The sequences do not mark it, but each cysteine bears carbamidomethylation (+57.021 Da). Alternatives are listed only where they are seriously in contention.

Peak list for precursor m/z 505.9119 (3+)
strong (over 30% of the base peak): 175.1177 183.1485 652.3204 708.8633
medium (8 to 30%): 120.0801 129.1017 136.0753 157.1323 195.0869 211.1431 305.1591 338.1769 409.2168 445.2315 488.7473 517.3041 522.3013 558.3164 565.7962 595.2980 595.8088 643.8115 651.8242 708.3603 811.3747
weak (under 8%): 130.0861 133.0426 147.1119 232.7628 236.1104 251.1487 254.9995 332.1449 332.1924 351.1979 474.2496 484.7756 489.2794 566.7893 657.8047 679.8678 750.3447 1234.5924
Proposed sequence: GHHLIM[+15.9949]CELAYR (secure, 99%)
Explained intensity: 43% | Protein match: DUF1308 domain-containing protein (CELE_F33G12.3, Q19987) | Protein positions: 287-298 | Species: Caenorhabditis elegans | Stretches of unproven order: G1-H2, C7-E8
Fragment assignments: y10-H2O++ (652.32) | y1+ (175.12) | y4+ (522.30) | y3+ (409.22) | Imm-Y (136.08) | b2+ (195.09) | y6+ (811.37) | b4+ (445.23) | b5+ (558.32) | y2+ (338.18) | b3+ (332.14) | int. HL (251.15) | Imm-C(cam) (133.04)

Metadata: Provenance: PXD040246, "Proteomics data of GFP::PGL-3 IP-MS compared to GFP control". Sample origin: Caenorhabditis elegans. Sample details: material: embryos; treatment: heat stress (26 °C); extract: GFP-Trap immunoprecipitation. Enzyme used for proteolysis: trypsin. The spectra come from Orbitrap Exploris 480, and fragmentation was by HCD.